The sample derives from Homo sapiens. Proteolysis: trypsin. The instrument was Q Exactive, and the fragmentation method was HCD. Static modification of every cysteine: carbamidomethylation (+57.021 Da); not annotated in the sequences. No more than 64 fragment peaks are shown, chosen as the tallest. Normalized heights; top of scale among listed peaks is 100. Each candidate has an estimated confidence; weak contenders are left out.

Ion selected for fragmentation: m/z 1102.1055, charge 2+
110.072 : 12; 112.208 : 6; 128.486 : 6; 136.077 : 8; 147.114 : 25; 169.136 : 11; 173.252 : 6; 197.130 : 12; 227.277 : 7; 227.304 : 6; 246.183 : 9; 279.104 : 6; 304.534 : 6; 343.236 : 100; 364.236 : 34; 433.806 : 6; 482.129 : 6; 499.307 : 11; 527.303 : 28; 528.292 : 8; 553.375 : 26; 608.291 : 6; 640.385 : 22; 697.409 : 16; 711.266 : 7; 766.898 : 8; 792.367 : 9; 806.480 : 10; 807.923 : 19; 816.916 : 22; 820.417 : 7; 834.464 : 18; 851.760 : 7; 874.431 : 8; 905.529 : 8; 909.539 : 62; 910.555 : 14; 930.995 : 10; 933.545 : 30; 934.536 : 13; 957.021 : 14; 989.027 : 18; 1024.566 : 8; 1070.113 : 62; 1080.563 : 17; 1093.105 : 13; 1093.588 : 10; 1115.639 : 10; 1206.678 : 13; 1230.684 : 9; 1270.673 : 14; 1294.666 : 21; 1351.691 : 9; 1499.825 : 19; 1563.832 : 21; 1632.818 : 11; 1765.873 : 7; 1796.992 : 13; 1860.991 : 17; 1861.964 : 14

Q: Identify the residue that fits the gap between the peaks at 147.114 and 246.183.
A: The distance between the peaks is 99.069, which fits the residue mass of valine (V), 99.068.

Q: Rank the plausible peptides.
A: LLHYLGHVM[Oxidation]VN[Deamidated]GPTTPIPVK
Est. probability: 99%

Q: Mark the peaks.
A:
y3: 343.24
y9: 909.54
precursor-CH4SO++: 1070.11
b3: 364.24
b8: 933.55
b4: 527.30
y5: 553.38
y1: 147.11
b5: 640.39
b15-H2O++: 816.92
y15: 1563.83
b11: 1294.67
y15-CH4SO: 1499.83
y18++: 989.03
b7: 834.46
b9: 1080.56
b17: 1860.99
b6: 697.41
y18-CH4SO++: 957.02
y12: 1270.67
precursor-H2O++: 1093.11
b17-CH4SO: 1796.99
y12-CH4SO: 1206.68
internal PV: 197.13
imm. H: 110.07
internal PV-CO: 169.14
b15-H2O: 1632.82
a4: 499.31
precursor-NH3++: 1093.59
b17++: 931.00
b10-CH4SO: 1115.64
y2: 246.18
b12: 1351.69
y10: 1024.57
imm. Y: 136.08
b14-NH3++: 766.90

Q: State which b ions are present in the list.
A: b3, b4, b5, b6, b7, b8, b9, b11, b12 and b17.